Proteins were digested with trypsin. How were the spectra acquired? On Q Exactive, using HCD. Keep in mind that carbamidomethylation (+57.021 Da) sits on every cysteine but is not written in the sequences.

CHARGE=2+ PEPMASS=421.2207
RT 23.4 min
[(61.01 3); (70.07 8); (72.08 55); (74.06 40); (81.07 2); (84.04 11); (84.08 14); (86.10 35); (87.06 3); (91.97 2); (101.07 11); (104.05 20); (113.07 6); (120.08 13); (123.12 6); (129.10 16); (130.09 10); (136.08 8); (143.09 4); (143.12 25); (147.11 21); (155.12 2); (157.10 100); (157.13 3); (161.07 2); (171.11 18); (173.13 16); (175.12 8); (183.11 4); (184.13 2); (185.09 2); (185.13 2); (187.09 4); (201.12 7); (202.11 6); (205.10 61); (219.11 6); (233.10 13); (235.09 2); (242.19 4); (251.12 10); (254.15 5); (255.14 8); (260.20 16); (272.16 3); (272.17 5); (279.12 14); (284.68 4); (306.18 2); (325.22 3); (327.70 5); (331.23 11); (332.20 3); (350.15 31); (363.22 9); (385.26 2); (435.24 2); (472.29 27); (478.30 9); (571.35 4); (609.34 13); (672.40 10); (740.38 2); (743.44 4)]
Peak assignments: 74.06 = a1, 84.08 = K-17 immonium, 86.10 = L/I immonium, 104.05 = M immonium, 120.08 = F immonium, 129.10 = y1-18, 130.09 = y1-17, 147.11 = y1, 205.10 = a2, 233.10 = b2, 242.19 = y2-18, 260.20 = y2, 331.23 = y3, 332.20 = int. FAL, 350.15 = int. MFA, 478.30 = y4, 609.34 = y5, 740.38 = y6
Proposed sequence: TMMFALK
Assignment confidence: 0.99
Chemical formula: C38H64N8O9S2 | Calculated mass: 840.4238 Da | Mass error: +3.7 ppm | Matched intensity: 43% | Bond coverage: 6 of 6 | Order not shown by the fragments: none
Likely interfering peptide: VATVSLPR, 2+, precursor 421.76. Ions: 171.11 = b2, 175.12 = y1, 272.16 = b3, 272.17 = y2, 385.26 = y3, 472.29 = y4, 571.35 = y5, 672.40 = y6, 743.44 = y7